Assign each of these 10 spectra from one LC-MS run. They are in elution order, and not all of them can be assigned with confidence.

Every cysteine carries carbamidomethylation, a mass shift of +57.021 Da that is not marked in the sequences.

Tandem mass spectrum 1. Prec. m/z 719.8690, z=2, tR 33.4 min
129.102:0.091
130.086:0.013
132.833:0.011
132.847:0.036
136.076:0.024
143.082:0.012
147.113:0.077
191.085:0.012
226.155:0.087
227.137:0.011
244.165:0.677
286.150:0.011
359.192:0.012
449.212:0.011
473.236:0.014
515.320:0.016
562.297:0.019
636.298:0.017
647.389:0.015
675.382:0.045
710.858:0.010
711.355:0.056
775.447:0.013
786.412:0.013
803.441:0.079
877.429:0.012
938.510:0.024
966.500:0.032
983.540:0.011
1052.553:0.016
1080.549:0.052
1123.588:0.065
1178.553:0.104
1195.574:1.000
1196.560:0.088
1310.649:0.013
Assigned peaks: y1 (147.113), y2 (244.165), y3 (359.192), y4 (473.236), y5 (636.298), b2 (286.150), b3 (449.212), b4 (562.297), b5 (675.382), b6 (803.441), b7 (966.500), b8 (1080.549), b9 (1195.574), y1-H2O (129.102), y1-NH3 (130.086), y2-H2O (226.155), y2-NH3 (227.137), b6-NH3 (786.412), b9-NH3 (1178.553), a5 (647.389), a6 (775.447), a7 (938.510), a8 (1052.553), prec-H2O(2+) (710.858), prec-NH3(2+) (711.355), Y immonium (136.076)
Ranking:
1. REYLLQYNDPK, very strong
Formula: C65H99N17O20 | Monoisotopic mass: 1437.7252 Da | Share of listed intensity explained: 90% | Cleavages seen: 9 of 10 | Protein: NADH dehydrogenase [ubiquinone] 1 beta subcomplex subunit 4 (Ndufb4, Q9CQC7) | Observed mass: 1437.723 Da

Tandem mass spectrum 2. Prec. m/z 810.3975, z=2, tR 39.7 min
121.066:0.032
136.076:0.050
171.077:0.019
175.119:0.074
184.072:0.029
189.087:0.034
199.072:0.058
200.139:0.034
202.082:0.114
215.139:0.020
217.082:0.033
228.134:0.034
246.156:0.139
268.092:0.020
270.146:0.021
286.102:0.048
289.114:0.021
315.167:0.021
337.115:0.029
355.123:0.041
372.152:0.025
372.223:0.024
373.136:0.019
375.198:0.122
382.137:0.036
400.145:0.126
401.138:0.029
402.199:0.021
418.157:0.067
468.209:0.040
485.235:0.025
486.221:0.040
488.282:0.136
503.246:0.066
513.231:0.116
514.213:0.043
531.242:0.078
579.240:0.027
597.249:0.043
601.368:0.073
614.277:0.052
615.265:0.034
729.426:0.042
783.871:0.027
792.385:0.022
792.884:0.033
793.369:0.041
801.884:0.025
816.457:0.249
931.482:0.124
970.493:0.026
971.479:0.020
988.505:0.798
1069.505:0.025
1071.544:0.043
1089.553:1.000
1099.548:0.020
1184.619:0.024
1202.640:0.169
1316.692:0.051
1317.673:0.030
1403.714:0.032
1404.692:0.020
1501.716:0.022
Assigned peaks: y1 (175.119), y2 (246.156), y3 (375.198), y4 (488.282), y5 (601.368), y6 (729.426), y7 (816.457), y8 (931.482), y9 (988.505), y10 (1089.553), y11 (1202.640), y12 (1316.692), y13 (1403.714), b2 (217.082), b4 (418.157), b5 (531.242), y9-H2O (970.493), y9-NH3 (971.479), y10-H2O (1071.544), y11-H2O (1184.619), b2-H2O (199.072), b3-H2O (286.102), b4-H2O (400.145), b5-H2O (513.231), b5-NH3 (514.213), b6-H2O (614.277), b6-NH3 (615.265), a2 (189.087), a5 (503.246), prec-NH3(2+) (801.884), internal SN-H2O (184.072), internal NL-CO (200.139), internal SN (202.082), internal LT (215.139), internal NL (228.134), internal SSN (289.114), internal SNL (315.167), internal SSNL (402.199)
Ranking:
1. ESSNLTGDSQILEAR, very strong
Formula: C65H110N20O28 | Monoisotopic mass: 1618.7798 Da | Share of listed intensity explained: 85% | Cleavages seen: 13 of 14 | Protein: Nesprin-1 (Syne1, Q6ZWR6) | Observed mass: 1618.780 Da

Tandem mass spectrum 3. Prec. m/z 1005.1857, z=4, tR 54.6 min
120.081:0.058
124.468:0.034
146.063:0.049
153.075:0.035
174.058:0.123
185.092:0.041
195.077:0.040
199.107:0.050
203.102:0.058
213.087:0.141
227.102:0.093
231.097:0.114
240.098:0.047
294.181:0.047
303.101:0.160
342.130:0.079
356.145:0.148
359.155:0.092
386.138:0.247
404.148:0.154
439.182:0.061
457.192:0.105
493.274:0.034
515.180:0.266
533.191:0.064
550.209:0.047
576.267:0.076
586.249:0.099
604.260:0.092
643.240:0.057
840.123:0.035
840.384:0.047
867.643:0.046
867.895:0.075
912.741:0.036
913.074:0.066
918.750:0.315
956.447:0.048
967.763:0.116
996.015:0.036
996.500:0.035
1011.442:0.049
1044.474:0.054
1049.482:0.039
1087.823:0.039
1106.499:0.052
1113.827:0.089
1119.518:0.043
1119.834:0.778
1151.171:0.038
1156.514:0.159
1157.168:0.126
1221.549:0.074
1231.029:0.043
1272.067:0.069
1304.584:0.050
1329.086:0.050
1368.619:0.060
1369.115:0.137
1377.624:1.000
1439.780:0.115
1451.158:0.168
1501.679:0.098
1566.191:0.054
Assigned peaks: y2 (294.181), y4 (493.274), y8 (1011.442), y16(2+) (956.447), y18(2+) (1049.482), y19(2+) (1106.499), y21(2+) (1221.549), y22(2+) (1272.067), y23(2+) (1329.086), y24(2+) (1377.624), y24(3+) (918.750), y25(2+) (1451.158), y25(3+) (967.763), y26(2+) (1501.679), y27(2+) (1566.191), y27(3+) (1044.474), y29(3+) (1119.834), b1 (174.058), b2 (303.101), b3 (404.148), b4 (533.191), y24-H2O(2+) (1368.619), y24-NH3(2+) (1369.115), b3-H2O (386.138), b4-H2O (515.180), b5-H2O (643.240), a1 (146.063), internal PE-CO (199.107), internal ET-CO (203.102), internal ET-H2O (213.087), internal PE (227.102), internal ET (231.097), internal PEE (356.145), internal TEQ (359.155), internal PEET (457.192), internal PEETF (604.260), F immonium (120.081)
Ranking:
1. [+42.0106]-METEQPEETFPNTETNGEFGKRPAEDMEEEQAFK, very strong
Formula: C170H253N43O66S2 | Monoisotopic mass: 4016.7204 Da | Share of listed intensity explained: 76% | Cleavages seen: 18 of 33 | Observed mass: 4016.714 Da

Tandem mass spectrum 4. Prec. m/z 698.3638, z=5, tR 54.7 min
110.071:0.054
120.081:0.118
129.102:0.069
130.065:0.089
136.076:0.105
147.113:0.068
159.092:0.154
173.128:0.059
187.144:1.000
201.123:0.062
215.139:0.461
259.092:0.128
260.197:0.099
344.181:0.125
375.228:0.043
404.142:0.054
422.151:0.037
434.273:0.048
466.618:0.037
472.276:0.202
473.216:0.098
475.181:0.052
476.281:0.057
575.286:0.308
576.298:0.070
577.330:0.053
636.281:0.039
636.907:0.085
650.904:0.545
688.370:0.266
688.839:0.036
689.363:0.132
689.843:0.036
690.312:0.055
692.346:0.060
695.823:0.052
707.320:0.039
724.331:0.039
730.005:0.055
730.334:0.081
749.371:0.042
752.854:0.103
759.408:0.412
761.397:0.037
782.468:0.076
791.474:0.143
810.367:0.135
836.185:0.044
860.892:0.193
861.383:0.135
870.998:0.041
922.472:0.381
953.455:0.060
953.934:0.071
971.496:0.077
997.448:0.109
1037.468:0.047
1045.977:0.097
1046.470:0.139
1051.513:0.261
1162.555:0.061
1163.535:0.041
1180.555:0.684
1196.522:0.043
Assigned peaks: y4 (476.281), y5 (577.330), y6 (692.346), y7 (749.371), y13(2+) (695.823), y14(2+) (752.854), y15(2+) (810.367), y16(2+) (860.892), y17(2+) (953.934), y17(3+) (636.281), y18(2+) (997.448), y19(2+) (1045.977), y20(3+) (730.005), b11(2+) (650.904), b11(3+) (434.273), b12(3+) (466.618), b14(2+) (791.474), y8-NH3 (861.383), y19-NH3(2+) (1037.468), b14-H2O(2+) (782.468), H immonium (110.071), F immonium (120.081), W immonium (159.092), y20(3+) 13C (730.334), y19(2+) 13C (1046.470)
Ranking:
1. FHRPIGLRIPLPPSWTDNPRDSGEGDTTSLR, strong
Formula: C153H239N47O47 | Monoisotopic mass: 3486.7756 Da | Share of listed intensity explained: 31% | Cleavages seen: 12 of 30 | Observed mass: 3486.783 Da

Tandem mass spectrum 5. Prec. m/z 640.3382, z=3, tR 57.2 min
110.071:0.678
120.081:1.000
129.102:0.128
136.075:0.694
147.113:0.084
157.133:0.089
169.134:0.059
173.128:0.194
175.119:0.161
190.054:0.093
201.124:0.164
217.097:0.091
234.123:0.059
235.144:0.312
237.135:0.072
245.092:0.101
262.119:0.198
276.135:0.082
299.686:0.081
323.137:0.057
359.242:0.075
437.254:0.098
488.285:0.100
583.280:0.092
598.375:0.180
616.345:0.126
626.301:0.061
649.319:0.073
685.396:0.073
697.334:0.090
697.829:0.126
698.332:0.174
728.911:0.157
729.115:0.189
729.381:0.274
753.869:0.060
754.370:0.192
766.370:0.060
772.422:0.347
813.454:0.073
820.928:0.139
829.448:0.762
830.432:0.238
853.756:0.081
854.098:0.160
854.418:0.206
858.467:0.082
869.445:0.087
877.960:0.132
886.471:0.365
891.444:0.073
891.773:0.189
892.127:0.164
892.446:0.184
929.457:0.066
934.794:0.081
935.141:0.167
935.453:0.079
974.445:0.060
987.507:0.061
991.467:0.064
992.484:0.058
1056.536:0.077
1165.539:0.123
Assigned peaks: y1 (175.119), y3 (359.242), y4 (488.285), y5 (616.345), y7 (858.467), y8 (987.507), y11(2+) (685.396), y12(2+) (728.911), y13(2+) (772.422), y14(2+) (829.448), y15(2+) (886.471), b2 (262.119), y14-NH3(2+) (820.928), y15-NH3(2+) (877.960), b2-NH3 (245.092), a2 (234.123), F immonium (120.081)
Ranking:
1. FNNSSLRIEELQEALR, very strong
Formula: C82H135N25O28 | Monoisotopic mass: 1917.9908 Da | Share of listed intensity explained: 37% | Cleavages seen: 11 of 15 | Protein: Protein Hook homolog 3 (Hook3, Q8BUK6) | Observed mass: 1917.993 Da

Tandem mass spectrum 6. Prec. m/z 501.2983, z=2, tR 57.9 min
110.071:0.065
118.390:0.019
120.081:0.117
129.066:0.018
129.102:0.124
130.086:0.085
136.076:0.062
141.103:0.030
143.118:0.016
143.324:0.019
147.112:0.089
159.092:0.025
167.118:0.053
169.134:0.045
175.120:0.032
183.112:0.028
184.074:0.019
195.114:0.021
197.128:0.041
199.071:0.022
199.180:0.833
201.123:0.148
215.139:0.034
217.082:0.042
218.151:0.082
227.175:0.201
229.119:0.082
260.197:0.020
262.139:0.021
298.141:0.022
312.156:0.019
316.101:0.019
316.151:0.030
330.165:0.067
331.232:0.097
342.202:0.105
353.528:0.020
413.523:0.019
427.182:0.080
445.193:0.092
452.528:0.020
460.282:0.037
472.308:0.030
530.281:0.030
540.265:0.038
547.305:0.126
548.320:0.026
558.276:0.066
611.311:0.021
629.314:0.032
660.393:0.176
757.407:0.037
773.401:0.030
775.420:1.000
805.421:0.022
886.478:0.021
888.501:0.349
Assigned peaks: y1 (147.112), y2 (218.151), y3 (331.232), y4 (460.282), y5 (547.305), y6 (660.393), y7 (775.420), y8 (888.501), b2 (227.175), b3 (342.202), y1-H2O (129.102), y1-NH3 (130.086), y2-NH3 (201.123), y5-NH3 (530.281), y7-H2O (757.407), a2 (199.180), internal SE-H2O (199.071), internal SE (217.082), internal LD (229.119), internal DLS-H2O (298.141), internal LSE-H2O (312.156), internal DLS (316.151), internal LSE (330.165), internal DLSE (445.193)
Ranking:
1. LLDLSELAK, very strong
Formula: C45H80N10O15 | Monoisotopic mass: 1000.5805 Da | Share of listed intensity explained: 78% | Cleavages seen: 8 of 8 | Protein: MKIAA0148 protein (Git2, Q5DU47) | Observed mass: 1000.582 Da

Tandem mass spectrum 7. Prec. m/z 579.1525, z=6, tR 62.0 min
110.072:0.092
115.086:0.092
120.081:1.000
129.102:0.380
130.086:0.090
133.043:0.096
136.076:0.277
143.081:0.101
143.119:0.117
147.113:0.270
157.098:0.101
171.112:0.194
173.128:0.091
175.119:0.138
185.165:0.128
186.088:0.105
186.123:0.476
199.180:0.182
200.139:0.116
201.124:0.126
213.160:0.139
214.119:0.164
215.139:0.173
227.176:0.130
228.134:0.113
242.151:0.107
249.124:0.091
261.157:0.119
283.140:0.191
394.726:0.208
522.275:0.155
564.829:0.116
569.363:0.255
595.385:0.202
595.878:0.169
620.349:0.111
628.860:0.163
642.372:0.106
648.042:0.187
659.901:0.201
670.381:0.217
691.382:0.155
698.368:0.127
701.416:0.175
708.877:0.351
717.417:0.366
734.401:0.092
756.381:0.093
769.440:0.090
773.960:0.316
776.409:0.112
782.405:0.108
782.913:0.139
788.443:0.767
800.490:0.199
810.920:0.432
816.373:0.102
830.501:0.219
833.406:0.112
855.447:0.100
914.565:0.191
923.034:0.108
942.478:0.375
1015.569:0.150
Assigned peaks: y1 (147.113), y10(2+) (595.385), y11(2+) (659.901), y12(2+) (717.417), y13(2+) (773.960), y14(2+) (830.501), y16(2+) (923.034), y17(3+) (648.042), b6 (670.381), b7 (769.440), y1-H2O (129.102), y1-NH3 (130.086), b14-NH3(2+) (756.381), b16-NH3(2+) (833.406)
Ranking:
1. KIGELEVGQMENISPGQIIDEPIRPVNIPRK, strong
Formula: C152H257N43O47S | Monoisotopic mass: 3468.8763 Da | Share of listed intensity explained: 23% | Cleavages seen: 10 of 30 | Observed mass: 3468.871 Da

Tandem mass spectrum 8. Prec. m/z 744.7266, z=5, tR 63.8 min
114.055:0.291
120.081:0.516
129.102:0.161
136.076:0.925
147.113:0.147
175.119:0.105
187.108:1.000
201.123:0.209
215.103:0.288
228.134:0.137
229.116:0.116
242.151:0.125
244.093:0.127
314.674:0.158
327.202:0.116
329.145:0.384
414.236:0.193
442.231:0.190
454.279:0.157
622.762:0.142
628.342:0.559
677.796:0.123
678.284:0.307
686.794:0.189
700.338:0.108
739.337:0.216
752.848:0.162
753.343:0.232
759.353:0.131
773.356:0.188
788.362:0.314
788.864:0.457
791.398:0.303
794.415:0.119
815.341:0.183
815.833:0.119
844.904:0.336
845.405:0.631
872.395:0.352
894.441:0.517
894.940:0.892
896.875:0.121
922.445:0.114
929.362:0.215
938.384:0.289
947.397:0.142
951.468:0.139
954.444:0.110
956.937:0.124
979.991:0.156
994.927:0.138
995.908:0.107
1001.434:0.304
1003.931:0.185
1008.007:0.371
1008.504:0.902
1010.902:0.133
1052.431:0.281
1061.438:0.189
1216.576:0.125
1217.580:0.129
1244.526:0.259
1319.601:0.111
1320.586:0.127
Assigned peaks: y1 (147.113), y4 (454.279), y6 (700.338), y8 (872.395), y11 (1244.526), y11(2+) (622.762), y12(2+) (686.794), b1 (114.055), b6 (739.337), b8 (1001.434), b16(2+) (929.362), b17(2+) (1010.902), b18(2+) (1061.438), y1-H2O (129.102), y12-H2O(2+) (677.796), y12-NH3(2+) (678.284), b18-H2O(2+) (1052.431), internal AGD (244.093), internal PRQEFD (773.356), F immonium (120.081), Y immonium (136.076)
Ranking:
1. [+42.0106]-ADPRQEFDTMEDHAGDYTLLQDQEGDMDHGLK, strong
Formula: C155H231N43O60S2 | Monoisotopic mass: 3718.5788 Da | Share of listed intensity explained: 32% | Cleavages seen: 12 of 31 | Protein: Microtubule-associated protein tau (Mapt, P10637) | Observed mass: 3718.597 Da

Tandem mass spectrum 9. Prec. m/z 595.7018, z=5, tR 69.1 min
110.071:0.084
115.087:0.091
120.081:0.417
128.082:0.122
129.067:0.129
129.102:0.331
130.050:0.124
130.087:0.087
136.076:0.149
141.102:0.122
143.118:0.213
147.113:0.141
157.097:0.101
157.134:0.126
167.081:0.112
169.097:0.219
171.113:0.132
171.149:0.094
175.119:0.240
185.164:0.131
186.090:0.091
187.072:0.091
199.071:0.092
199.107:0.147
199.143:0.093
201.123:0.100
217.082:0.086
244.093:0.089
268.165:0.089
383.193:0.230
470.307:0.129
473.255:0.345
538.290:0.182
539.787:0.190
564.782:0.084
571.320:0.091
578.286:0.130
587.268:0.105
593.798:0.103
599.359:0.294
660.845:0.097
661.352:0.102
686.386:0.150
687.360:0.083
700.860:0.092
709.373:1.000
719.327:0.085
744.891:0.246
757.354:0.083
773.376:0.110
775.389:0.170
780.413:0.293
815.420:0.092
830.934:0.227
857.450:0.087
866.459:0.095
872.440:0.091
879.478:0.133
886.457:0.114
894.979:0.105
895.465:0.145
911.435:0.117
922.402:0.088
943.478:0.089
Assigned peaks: y1 (175.119), y9(2+) (539.787), y11(2+) (660.845), y12(2+) (709.373), y12(3+) (473.255), y13(2+) (744.891), y14(2+) (780.413), y15(2+) (830.934), y16(2+) (866.459), y17(2+) (894.979), b4 (470.307), b5 (599.359), b6 (686.386), b7 (815.420), b8 (872.440), b9 (943.478), b11(2+) (593.798), y5-NH3 (661.352), y12-NH3(2+) (700.860), y16-H2O(2+) (857.450), y17-NH3(2+) (886.457), internal GA (129.067), internal AP-CO (141.102), internal AP (169.097), internal EG (187.072), internal ES-H2O (199.071), internal LS (201.123), internal ES (217.082), internal NE (244.093), F immonium (120.081)
Ranking:
1. RLSLESEGANEGATAAPELSALEEAFRR, very strong
Formula: C125H204N38O46 | Monoisotopic mass: 2973.4792 Da | Share of listed intensity explained: 56% | Cleavages seen: 15 of 27 | Protein: Tubulin polymerization-promoting protein (Tppp, Q7TQD2) | Observed mass: 2973.473 Da

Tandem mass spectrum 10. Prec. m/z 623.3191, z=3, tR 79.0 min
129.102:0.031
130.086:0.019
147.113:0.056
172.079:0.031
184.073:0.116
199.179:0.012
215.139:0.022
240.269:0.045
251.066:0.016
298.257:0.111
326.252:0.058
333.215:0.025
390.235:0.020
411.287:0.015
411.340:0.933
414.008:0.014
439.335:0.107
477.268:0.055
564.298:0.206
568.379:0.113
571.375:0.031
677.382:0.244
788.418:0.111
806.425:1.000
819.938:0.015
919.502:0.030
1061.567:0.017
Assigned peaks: b5 (564.298), b6 (677.382), b7 (806.425), b7-H2O (788.418)
Ranking:
1. QQHLGLEQDM[+15.9949]LRLDR, very weak
2. ITGEAFVQFASQELAEK, very weak
The evidence is split between these peptides.
Observed mass: 1866.935 Da

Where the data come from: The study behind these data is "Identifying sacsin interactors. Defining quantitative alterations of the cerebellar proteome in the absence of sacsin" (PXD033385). Species listed for the study: Homo sapiens and Mus musculus. Experimental condition: strain: C57BL/6; material: cerebellum; genotype: Sacs knockout; extract: whole tissue lysate (8 M urea); method: Orbitrap Exploris 480. Protein digestion was performed with trypsin. The spectra were recorded with HCD fragmentation.